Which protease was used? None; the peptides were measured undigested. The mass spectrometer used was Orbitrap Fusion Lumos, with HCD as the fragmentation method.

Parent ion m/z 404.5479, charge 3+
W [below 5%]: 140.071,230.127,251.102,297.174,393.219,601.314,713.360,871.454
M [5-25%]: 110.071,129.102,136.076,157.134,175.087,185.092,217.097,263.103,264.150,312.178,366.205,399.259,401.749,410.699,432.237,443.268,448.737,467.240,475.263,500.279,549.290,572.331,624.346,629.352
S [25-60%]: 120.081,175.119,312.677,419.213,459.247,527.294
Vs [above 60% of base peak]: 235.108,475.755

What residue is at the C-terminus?
Arginine (R).

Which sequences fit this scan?
DPKNQGLFHR
Confidence: near certain

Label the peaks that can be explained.
y3 459.247, y1 175.119, imm. F 120.081, y2 312.178, y9(3+) 366.205, imm. H 110.071, y5 629.352, a2 185.092, y4 572.331, y8(2+) 500.279, y3(2+) 230.127, y7 871.454